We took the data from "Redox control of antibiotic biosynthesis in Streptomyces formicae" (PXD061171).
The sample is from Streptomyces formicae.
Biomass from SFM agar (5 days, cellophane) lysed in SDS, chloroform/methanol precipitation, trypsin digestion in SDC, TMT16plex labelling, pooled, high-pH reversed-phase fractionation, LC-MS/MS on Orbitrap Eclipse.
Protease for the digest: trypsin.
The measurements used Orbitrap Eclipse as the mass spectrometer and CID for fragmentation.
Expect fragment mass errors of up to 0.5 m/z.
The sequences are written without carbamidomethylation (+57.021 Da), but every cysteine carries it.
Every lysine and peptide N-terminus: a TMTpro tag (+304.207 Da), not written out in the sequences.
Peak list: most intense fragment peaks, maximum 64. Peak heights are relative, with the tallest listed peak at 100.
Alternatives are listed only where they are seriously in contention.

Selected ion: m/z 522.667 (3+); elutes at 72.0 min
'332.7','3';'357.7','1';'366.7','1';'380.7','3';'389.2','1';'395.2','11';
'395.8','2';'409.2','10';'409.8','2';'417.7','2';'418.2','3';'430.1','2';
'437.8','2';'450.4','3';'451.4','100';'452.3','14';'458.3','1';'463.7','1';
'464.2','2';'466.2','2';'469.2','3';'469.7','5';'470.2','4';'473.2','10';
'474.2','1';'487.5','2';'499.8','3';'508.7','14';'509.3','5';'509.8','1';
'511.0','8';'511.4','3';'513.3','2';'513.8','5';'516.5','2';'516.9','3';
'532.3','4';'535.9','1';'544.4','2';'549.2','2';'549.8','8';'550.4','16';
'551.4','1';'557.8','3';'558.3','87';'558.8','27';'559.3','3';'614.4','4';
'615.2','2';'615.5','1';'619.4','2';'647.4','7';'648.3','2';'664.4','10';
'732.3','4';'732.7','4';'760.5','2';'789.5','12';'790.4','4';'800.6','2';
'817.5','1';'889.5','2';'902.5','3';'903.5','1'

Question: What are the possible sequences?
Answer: VGASLGLNVK - 0.99

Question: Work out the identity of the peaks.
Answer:
332.7 y3^2
395.2 b6^2
451.4 y1
452.3 y1 M+1
508.7 b8^2 or y7-H2O^2
532.3 b3
549.8 b9-H2O^2 or b9-NH3^2
550.4 y2
551.4 y2 M+1
558.3 b9^2
619.4 b4
647.4 y3-NH3
648.3 y3-NH3 M+1
664.4 y3
789.5 b6
790.4 b6 M+1
902.5 b7
903.5 b7 M+1

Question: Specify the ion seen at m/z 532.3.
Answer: Ion: b3. m/z: 532.3. Corresponds to the first 3 residues (VGA), charge 1+.

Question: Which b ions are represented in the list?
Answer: b3, b4, b6, b7 and b9.

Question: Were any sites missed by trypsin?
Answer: No.